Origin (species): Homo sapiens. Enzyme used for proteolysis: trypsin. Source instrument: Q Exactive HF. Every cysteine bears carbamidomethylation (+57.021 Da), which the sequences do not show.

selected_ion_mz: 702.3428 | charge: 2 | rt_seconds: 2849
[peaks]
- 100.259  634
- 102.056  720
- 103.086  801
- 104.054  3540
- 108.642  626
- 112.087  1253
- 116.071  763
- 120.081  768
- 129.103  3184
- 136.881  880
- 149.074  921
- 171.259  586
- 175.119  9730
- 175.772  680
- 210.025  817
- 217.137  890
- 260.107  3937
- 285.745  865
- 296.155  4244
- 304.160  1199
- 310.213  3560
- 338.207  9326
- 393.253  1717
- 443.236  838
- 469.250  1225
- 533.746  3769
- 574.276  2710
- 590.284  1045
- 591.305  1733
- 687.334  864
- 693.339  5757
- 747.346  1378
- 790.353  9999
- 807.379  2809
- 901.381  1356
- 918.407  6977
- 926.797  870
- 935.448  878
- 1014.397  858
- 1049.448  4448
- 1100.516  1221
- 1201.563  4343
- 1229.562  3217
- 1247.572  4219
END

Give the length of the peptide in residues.
It contains 11 residues.

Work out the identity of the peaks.
790.353  y6-NH3
175.119  y1
338.207  b3
918.407  y7-NH3
693.339  parent-H2O++
1049.448  y8-NH3
260.107  int. MQ
533.746  y8++
310.213  a3
104.054  M immonium
1229.562  b10
807.379  y6
574.276  y4-NH3
591.305  y4
112.087  R-NH3 immonium
469.250  b4
1100.516  b9
304.160  y2
590.284  y9++
935.448  y7
443.236  y3-NH3
102.056  E immonium

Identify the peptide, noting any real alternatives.
* [Gln->pyro-Glu]-QLIMQSEMRER - 0.99

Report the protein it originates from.
Plasminogen receptor (KT) (PLGRKT, Q9HBL7), residues 31 to 41.